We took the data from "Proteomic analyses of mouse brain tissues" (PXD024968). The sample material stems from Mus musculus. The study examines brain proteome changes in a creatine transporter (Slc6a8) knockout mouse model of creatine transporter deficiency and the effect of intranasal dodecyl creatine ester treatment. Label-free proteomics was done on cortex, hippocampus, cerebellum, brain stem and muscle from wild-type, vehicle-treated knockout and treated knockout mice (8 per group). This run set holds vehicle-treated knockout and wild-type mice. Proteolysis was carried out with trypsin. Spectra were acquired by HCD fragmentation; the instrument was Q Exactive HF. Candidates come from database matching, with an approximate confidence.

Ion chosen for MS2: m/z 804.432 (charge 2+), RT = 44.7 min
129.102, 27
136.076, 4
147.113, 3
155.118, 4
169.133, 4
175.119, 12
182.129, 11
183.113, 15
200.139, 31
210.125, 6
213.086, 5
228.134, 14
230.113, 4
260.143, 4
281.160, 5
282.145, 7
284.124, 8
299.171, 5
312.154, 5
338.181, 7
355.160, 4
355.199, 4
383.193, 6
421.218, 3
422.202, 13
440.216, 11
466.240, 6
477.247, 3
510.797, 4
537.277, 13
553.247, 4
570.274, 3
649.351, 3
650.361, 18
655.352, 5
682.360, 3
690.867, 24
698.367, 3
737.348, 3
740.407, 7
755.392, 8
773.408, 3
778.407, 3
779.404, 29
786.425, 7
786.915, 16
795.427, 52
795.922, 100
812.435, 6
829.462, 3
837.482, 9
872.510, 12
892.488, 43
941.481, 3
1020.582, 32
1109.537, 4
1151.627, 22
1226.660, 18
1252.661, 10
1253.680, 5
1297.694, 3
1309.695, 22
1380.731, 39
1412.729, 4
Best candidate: QVAGTMKLELAQYR, probability 99%
Modifications: none
Chemical formula: C70H118N20O21S
Theoretical neutral mass: 1606.8501 Da
Backbone bonds with an ion: 13 of 13
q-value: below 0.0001
Protein: ATP synthase F(1) complex subunit alpha, mitochondrial (Atp5f1a, Q03265)
Location: 428-441
Taxon: Mus musculus
Measured neutral mass: 1606.849 Da
Peak labels:
136.076  imm(Y)
175.119  y1
200.139  a2
210.125  b2-H2O
228.134  b2
230.113  AGT internal
260.143  MK internal
281.160  b3-H2O
282.145  b3-NH3
299.171  b3
338.181  y2
440.216  b5-NH3
466.240  y3
510.797  y8²⁺
537.277  y4
570.274  b6-H2O
650.361  y5
655.352  y11²⁺
682.360  y12-NH3²⁺
690.867  y12²⁺
698.367  b7-H2O
740.407  y13²⁺
779.404  y6
795.427  parent-H2O²⁺
795.922  parent-NH3²⁺
812.435  b8-NH3
829.462  b8
892.488  y7
941.481  b9-NH3
1020.582  y8
1151.627  y9
1252.661  y10
1309.695  y11
1380.731  y12
Apparently also in the isolation window: VPDAPEQPVVTEVTK/2 at m/z 804.93, with y1 147.113, b3 312.154, b4 383.193, b7 737.348, y8 872.510, y11 1226.660, y12 1297.694, y13 1412.729